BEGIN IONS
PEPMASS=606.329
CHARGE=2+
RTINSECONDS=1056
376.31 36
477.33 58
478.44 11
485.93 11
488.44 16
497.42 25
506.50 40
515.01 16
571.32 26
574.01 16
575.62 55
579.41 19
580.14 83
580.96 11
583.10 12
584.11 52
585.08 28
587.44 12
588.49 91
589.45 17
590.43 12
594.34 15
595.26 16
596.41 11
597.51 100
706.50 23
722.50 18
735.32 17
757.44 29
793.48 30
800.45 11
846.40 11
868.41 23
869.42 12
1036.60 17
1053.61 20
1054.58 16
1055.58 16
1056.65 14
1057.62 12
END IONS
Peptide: VTSMSTQTK(+229.16) 98%
Modified residues: a TMT 6/10/11-plex tag on K9 | Chemical formula: C47[13C]4H91N12[15N]O18S | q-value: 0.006 | Order not fixed by the main ion series: V1-T2, S3-M4, T6-Q7
Fragment ions:
mz,ion
376.31,y(1)
477.33,y(2)
706.50,y(4)
793.48,y(5)
506.50,y(7)++
735.32,b(7)
587.44,y(3)-H2O
597.51,prec-H2O++
478.44,y(2) M+1

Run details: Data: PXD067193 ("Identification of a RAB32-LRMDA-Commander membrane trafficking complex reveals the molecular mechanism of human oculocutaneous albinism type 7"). The biological material was derived from Homo sapiens. Recorded for this sample: material: GFP-trap pulldown from cultured cells; treatment: GFP-trap pull-down; method: TMT 10plex, high-pH fractionated, SPS-MS3, Proteome Discoverer result file. The proteins underwent trypsin digestion. MS/MS fragmentation: CID. Fragment masses are of low resolution, good to about 0.5 m/z.